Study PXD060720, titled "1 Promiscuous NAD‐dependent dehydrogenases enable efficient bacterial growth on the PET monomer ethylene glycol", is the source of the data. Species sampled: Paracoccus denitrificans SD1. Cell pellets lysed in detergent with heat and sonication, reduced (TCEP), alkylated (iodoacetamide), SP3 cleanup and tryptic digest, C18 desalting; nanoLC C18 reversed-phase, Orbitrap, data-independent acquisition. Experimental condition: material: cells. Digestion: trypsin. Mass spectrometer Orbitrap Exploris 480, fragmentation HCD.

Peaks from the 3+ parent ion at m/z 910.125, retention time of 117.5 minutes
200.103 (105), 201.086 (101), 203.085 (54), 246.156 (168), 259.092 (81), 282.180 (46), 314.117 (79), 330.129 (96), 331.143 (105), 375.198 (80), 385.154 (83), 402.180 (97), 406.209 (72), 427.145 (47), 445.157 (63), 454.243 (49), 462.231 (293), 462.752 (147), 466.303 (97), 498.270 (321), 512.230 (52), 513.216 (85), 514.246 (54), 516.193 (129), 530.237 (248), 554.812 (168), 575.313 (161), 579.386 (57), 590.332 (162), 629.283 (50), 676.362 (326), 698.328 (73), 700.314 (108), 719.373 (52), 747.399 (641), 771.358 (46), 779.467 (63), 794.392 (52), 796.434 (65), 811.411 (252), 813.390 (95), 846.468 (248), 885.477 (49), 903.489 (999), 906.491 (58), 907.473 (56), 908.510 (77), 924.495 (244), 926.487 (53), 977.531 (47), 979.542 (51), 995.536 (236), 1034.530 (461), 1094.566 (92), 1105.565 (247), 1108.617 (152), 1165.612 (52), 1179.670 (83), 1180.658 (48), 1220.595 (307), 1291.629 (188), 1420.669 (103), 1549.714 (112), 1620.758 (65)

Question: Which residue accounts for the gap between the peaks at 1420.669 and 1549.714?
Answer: Peak-to-peak difference 129.045; matches glutamate (E), residue mass 129.043.

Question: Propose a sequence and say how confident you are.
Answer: {"QAMAQPALIALAEEADAMGVATLSEAR": "secure"}

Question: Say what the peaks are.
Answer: 200.103 (b2), 201.086 (internal-AE), 203.085 (internal-AM), 246.156 (y2), 259.092 (internal-EE), 282.180 (internal-PAL), 314.117 (b3-NH3), 330.129 (internal-AEE), 331.143 (b3), 375.198 (y3), 385.154 (b4-NH3), 402.180 (b4), 445.157 (internal-EEAD), 462.231 (y4), 466.303 (internal-PALIA), 512.230 (b5-H2O), 513.216 (b5-NH3), 530.237 (b5), 575.313 (y5), 579.386 (internal-PALIAL), 676.362 (y6), 698.328 (b7), 747.399 (y7), 794.392 (b8-NH3), 811.411 (b8), 846.468 (y8), 885.477 (y9-H2O), 903.489 (y9), 906.491 (b9-H2O), 907.473 (b9-NH3), 924.495 (b9), 977.531 (b10-H2O), 995.536 (b10), 1034.530 (y10), 1105.565 (y11), 1108.617 (b11), 1220.595 (y12), 1291.629 (y13), 1420.669 (y14), 1549.714 (y15), 1620.758 (y16)

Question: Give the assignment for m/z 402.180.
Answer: m/z 402.180, ion b4, the first 4 residues (QAMA), charge 1+.

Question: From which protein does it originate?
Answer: Heparinase II/III family protein (Pden_2719, A1B5K9), residues 173 to 199.

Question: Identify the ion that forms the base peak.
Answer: That's y9 at m/z 903.489, in other words the last 9 residues (GVATLSEAR), charge 1+.

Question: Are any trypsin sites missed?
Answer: None were missed.